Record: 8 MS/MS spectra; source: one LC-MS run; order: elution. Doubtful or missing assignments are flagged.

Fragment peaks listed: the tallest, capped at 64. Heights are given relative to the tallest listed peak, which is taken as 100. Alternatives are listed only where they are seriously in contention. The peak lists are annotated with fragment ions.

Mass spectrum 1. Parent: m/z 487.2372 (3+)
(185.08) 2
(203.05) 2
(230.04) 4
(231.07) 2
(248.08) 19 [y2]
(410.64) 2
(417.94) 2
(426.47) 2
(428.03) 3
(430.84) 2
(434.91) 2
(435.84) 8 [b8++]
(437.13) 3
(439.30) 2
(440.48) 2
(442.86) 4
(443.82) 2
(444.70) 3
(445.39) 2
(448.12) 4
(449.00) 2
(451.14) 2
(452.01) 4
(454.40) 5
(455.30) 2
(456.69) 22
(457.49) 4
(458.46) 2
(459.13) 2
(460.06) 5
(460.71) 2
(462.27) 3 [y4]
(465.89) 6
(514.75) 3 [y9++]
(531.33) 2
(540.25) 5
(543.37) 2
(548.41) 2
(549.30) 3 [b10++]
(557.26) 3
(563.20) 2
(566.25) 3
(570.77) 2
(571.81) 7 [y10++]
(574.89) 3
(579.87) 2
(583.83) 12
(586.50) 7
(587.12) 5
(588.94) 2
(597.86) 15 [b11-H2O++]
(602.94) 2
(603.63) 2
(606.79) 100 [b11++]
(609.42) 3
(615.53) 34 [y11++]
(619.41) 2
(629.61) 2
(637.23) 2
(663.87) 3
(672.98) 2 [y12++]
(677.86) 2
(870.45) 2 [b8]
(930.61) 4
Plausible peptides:
1. DN[Deamidated]SNTHSLKVDTK, probability 85%
2. DNSN[Deamidated]THSLKVDTK, probability 10%
PTMs: deamidation on N2; Formula: C59H98N18O25; Monoisotopic mass: 1458.6951 Da

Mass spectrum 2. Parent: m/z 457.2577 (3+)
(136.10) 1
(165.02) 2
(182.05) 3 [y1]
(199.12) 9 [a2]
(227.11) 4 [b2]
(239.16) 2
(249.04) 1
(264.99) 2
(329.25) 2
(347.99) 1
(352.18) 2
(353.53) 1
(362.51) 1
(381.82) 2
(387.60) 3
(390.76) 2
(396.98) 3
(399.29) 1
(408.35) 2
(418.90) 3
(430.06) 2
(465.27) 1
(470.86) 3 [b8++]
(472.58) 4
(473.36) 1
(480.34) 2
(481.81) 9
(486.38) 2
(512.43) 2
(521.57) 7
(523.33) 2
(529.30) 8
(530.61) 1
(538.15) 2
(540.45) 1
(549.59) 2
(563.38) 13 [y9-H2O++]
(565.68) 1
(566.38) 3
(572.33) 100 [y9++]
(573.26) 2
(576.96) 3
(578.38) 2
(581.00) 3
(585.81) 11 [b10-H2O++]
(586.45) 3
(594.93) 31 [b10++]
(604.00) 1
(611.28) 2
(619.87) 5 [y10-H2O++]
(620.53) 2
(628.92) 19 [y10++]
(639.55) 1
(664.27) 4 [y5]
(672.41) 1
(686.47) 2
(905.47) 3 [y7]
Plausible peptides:
1. LITHLKPHTFY, probability 99%
PTMs: none; Formula: C67H100N16O15; Monoisotopic mass: 1368.7554 Da; Specificity: one end was not made by the enzyme

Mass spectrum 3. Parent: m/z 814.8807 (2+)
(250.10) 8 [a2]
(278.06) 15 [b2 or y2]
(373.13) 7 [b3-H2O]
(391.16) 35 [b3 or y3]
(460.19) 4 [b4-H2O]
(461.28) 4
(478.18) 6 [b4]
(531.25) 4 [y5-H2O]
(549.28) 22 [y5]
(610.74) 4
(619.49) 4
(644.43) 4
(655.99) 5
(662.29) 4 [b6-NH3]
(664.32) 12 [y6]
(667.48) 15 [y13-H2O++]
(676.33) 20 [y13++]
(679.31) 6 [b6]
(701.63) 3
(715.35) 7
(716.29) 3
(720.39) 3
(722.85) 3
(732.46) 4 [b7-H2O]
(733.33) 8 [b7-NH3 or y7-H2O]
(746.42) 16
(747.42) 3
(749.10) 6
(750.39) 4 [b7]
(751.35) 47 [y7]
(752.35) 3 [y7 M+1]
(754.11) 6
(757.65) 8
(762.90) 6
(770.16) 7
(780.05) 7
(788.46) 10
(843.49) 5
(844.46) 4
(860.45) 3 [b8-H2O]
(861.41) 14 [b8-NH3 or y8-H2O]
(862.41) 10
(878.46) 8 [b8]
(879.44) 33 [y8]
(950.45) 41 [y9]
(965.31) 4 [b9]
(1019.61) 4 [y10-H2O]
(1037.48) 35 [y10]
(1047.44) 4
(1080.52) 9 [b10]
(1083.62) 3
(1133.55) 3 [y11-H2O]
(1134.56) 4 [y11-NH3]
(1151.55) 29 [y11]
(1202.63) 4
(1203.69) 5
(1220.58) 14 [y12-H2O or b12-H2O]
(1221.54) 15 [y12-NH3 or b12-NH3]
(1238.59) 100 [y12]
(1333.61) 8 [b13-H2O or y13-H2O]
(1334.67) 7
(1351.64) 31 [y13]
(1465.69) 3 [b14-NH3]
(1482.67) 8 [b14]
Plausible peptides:
1. NYISNSAQSN[Deamidated]GTLMK, probability 99%
PTMs: deamidation on N10; Formula: C67H109N19O26S; Monoisotopic mass: 1627.7512 Da

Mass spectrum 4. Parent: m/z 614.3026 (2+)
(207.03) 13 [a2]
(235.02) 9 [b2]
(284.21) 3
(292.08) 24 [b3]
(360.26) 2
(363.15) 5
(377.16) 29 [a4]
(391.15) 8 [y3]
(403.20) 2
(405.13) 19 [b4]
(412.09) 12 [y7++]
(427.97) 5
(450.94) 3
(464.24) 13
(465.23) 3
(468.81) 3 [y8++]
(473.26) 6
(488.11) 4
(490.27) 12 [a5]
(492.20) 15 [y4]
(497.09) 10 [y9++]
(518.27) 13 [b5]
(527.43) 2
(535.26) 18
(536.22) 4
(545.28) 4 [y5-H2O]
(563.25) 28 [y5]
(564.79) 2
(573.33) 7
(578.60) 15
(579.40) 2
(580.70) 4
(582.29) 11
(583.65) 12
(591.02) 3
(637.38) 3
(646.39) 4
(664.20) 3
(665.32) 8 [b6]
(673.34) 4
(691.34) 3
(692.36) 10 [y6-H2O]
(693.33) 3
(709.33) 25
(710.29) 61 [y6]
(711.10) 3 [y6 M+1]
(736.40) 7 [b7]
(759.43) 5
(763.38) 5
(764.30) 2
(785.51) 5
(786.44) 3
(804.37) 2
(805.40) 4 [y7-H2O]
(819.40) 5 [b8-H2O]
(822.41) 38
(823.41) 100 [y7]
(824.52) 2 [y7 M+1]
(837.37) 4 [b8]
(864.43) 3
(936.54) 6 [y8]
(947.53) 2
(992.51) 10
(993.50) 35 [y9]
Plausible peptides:
1. AYGILM[Oxidation]ATTS[Formyl]R, probability 55%
2. AYGILM[Oxidation]ATT[Formyl]SR, probability 35%

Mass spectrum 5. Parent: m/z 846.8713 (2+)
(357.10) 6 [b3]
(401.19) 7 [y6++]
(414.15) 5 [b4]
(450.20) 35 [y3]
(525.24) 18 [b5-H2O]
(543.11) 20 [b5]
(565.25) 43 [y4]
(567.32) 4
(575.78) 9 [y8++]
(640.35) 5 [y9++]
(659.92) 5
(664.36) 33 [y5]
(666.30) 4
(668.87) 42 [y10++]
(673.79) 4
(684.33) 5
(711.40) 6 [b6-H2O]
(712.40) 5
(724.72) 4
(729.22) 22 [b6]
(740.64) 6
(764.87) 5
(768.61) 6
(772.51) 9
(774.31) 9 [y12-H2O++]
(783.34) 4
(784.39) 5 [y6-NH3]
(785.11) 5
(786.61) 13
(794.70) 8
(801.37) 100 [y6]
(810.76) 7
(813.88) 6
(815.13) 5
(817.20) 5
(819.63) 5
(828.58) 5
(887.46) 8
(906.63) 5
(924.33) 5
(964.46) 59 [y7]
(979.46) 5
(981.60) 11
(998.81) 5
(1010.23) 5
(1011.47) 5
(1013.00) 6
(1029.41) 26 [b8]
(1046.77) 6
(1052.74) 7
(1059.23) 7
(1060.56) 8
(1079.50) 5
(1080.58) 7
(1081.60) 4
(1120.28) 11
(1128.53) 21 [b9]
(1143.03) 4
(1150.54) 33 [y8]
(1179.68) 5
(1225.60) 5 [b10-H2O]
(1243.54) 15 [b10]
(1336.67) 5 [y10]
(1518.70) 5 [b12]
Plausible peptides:
1. [Formyl]-VNDGEWYHVDFQR, probability 90%
PTMs: formylation on the N-terminus; Formula: C76H101N21O24; Monoisotopic mass: 1691.7328 Da

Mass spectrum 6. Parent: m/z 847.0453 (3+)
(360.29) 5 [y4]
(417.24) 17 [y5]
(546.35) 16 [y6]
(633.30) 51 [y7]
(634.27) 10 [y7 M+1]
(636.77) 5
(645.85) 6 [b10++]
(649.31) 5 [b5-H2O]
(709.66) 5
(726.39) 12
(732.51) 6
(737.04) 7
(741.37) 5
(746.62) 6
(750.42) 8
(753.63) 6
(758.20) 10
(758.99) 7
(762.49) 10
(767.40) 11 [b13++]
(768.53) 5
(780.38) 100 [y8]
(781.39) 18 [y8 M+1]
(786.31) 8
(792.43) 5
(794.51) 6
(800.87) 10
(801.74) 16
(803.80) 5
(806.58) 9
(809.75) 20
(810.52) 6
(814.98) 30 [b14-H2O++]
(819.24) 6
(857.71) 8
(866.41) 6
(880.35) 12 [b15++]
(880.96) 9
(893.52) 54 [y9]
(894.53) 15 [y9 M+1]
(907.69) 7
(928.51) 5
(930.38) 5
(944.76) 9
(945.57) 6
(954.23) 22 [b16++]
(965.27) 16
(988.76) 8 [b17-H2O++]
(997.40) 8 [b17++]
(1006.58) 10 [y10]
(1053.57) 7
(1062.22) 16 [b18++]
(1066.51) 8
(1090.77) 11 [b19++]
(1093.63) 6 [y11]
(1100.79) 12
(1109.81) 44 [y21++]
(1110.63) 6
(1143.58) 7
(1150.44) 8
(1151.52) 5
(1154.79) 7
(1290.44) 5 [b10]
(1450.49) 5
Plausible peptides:
1. FC[Propionamide]SEEEHPMEVGSLLFSEGGAGR, probability 70%

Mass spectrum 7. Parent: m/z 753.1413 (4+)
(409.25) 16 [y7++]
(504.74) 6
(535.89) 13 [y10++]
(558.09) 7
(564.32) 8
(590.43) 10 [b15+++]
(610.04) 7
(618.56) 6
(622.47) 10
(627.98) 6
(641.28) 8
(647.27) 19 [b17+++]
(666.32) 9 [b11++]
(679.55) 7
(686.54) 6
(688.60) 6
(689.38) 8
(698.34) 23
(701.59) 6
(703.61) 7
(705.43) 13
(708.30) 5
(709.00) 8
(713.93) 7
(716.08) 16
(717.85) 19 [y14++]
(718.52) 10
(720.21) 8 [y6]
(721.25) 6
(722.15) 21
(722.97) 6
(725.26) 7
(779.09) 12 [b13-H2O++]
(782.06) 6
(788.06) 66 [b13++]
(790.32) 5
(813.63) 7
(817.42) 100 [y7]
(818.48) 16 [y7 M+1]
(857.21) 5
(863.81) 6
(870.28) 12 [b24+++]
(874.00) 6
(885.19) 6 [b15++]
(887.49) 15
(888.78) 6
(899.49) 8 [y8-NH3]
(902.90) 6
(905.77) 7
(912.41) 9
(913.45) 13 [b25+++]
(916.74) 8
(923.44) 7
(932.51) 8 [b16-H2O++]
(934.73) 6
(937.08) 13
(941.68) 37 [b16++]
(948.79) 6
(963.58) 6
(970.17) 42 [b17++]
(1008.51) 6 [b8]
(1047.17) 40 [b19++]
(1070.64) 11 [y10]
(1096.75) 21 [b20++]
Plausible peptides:
1. M[Oxidation]NHRDPLQPLLENPPLGPGVPTAFEPR via the M+1 peak, probability 95%
PTMs: oxidation on M1; Formula: C134H210N38O39S; Monoisotopic mass: 3007.5338 Da

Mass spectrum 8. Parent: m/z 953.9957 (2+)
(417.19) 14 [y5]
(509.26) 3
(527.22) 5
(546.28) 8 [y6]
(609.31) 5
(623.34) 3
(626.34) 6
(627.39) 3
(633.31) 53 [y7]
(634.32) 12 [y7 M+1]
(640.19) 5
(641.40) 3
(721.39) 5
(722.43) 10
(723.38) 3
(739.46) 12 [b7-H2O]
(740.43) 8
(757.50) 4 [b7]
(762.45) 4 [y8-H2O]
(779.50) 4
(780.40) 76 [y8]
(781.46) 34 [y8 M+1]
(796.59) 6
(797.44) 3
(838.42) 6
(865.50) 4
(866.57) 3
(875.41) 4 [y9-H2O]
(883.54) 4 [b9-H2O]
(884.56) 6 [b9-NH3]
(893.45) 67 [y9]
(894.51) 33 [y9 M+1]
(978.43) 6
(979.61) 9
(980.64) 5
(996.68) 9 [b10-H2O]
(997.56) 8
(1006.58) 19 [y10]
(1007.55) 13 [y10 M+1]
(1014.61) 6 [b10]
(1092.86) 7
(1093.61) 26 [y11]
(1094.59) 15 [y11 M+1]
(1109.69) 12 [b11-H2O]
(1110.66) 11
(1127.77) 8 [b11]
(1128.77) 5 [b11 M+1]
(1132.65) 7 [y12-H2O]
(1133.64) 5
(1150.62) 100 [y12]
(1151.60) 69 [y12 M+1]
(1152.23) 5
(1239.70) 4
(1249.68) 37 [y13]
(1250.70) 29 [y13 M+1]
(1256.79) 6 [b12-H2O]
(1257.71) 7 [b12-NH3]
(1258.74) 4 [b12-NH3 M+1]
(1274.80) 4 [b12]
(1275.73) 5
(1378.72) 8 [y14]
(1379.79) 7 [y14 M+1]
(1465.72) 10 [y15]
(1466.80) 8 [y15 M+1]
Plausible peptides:
1. LTLNSEVGSLLFSEGGAGR, probability 99%
PTMs: none; Formula: C82H135N23O29; Monoisotopic mass: 1905.9796 Da; Specificity: one end was not made by the enzyme

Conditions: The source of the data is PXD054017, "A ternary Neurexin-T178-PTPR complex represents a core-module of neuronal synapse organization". The study's record names Mus musculus and Rattus norvegicus. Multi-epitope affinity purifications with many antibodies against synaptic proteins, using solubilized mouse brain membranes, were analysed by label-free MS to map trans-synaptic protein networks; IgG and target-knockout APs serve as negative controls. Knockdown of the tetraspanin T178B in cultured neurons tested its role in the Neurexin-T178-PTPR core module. Protease: trypsin. Fragmented by CID. Low-resolution MS/MS; allow 0.5 m/z on fragment masses.